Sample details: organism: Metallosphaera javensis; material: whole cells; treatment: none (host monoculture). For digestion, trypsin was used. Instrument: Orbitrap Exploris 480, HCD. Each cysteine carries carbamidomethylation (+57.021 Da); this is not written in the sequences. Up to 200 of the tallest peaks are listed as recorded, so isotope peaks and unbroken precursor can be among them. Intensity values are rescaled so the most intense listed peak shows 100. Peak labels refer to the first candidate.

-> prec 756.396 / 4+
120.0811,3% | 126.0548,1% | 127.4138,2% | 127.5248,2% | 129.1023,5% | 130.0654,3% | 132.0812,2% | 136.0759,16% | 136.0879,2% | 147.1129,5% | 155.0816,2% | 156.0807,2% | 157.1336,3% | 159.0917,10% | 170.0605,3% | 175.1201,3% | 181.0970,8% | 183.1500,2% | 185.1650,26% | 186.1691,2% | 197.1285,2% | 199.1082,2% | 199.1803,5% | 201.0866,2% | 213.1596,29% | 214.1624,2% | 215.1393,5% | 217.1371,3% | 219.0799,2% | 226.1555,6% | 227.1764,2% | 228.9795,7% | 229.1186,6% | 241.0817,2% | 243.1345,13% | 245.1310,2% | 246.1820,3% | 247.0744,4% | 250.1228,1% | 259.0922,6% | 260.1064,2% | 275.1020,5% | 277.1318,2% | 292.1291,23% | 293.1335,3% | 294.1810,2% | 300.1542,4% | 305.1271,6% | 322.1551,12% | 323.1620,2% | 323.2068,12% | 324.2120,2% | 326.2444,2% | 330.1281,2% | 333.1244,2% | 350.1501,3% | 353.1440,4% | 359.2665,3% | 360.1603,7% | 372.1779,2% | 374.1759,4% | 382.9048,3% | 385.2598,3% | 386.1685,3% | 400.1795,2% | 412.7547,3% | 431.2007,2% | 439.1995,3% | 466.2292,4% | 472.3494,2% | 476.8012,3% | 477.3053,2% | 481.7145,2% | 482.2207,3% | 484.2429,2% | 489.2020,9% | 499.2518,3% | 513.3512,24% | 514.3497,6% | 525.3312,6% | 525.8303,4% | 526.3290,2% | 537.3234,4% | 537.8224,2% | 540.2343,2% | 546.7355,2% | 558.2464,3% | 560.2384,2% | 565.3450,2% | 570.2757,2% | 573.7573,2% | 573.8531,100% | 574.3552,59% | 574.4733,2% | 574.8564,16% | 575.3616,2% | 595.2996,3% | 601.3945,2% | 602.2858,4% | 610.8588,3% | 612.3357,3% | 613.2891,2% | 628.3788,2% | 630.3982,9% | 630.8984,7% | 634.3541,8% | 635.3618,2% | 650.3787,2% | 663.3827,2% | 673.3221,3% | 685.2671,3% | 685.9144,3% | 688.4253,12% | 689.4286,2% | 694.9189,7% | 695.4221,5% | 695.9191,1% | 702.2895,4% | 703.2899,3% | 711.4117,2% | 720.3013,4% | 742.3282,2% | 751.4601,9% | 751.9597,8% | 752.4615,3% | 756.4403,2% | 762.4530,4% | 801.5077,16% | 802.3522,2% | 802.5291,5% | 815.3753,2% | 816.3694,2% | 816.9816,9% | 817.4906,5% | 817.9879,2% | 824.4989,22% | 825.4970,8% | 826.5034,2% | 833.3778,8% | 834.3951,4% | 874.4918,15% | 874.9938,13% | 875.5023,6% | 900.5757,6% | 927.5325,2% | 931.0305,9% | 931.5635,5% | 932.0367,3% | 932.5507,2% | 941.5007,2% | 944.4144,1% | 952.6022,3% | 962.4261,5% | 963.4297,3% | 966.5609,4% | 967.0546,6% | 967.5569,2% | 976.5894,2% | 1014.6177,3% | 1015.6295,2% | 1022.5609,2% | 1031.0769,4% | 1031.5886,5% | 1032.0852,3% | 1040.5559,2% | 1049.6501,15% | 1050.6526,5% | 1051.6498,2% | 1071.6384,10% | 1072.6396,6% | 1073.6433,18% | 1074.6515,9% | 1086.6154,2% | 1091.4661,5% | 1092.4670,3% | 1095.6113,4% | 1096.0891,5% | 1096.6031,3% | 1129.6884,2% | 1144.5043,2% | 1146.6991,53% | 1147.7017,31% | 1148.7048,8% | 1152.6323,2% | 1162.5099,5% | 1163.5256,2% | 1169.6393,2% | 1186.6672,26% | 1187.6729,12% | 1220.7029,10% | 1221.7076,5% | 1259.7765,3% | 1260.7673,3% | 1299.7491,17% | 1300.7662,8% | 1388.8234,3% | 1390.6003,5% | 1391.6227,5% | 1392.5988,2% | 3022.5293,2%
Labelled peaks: 136.0759: imm(Y); 155.0816: GP internal; 159.0917: imm(W); 175.1201: y1; 181.0970: PT-18 internal; 197.1285: PV internal; 199.1082: PT internal; 201.0866: EA internal; 215.1393: TL internal; 217.1371: ML-28 internal; 219.0799: DM-28 internal; 226.1555: PK internal; 229.1186: LD internal; 241.0817: EE-18 internal; 243.1345: LE internal; 245.1310: ML internal; 247.0744: DM internal; 259.0922: EE internal; 300.1542: ALD internal; 322.1551: a2; 323.1620: a2 isotope; 323.2068: PPK internal; 324.2120: PPK internal isotope; 330.1281: EEA internal; 350.1501: b2; 360.1603: LDM internal; 372.1779: LEE internal; 374.1759: MLE internal; 382.9048: y10(3+); 385.2598: y3; 412.7547: y7(2+); 476.8012: y8(2+); 477.3053: y8(2+) isotope; 489.2020: DMLE internal; 513.3512: y4; 514.3497: y4 isotope; 525.3312: y9(2+); 525.8303: y9(2+) isotope; 526.3290: y9(2+) 2nd isotope; 565.3450: y10-17(2+); 570.2757: PTLEE internal; 573.8531: y10(2+); 574.3552: y10(2+) isotope; 574.8564: y10(2+) 2nd isotope; 575.3616: y10(2+) 3rd isotope; 628.3788: y5; 630.3982: y11(2+); 630.8984: y11(2+) isotope; 634.3541: PPKPVD internal; 635.3618: PPKPVD internal isotope; 685.9144: y12-18(2+); 694.9189: y12(2+); 695.4221: y12(2+) isotope; 695.9191: y12(2+) 2nd isotope; 702.2895: b6-18; 703.2899: b6-18 isotope; 720.3013: b6; 751.4601: y13(2+); 751.9597: y13(2+) isotope; 752.4615: y13(2+) 2nd isotope; 815.3753: b7-18; 816.9816: y14(2+); 817.4906: y14(2+) isotope; 817.9879: y14(2+) 2nd isotope; 824.4989: y7; 825.4970: y7 isotope; 826.5034: y7 2nd isotope; 833.3778: b7; 874.4918: y15(2+); 874.9938: y15(2+) isotope; 875.5023: y15(2+) 2nd isotope; 931.0305: y16(2+); 944.4144: b8-18; 952.6022: y8; 962.4261: b8; 963.4297: b8 isotope; 966.5609: y17(2+); 967.0546: y17(2+) isotope; 967.5569: y17(2+) 2nd isotope; 1022.5609: y18-17(2+); 1031.0769: y18(2+); 1049.6501: y9; 1050.6526: y9 isotope; 1051.6498: y9 2nd isotope; 1091.4661: b9; 1092.4670: b9 isotope; 1095.6113: y19(2+); 1129.6884: y10-17; 1144.5043: b10-18; 1146.6991: y10; 1147.7017: y10 isotope; 1148.7048: y10 2nd isotope; 1162.5099: b10; 1259.7765: y11; 1388.8234: y12; 1390.6003: b12
Call: WYN(deam)GPTLEEALDMLEIPPKPVDKPLR
Estimated confidence: good, 95%
Runners-up: -
Formula: C139H216N32O41S | Monoisotopic mass: 3021.5521 Da | Cleavages seen: 19 of 25 | Measured neutral mass: 3021.555 Da | Residues the ladder does not order: W1-Y2, N3-T6, P20-V21, P24-L25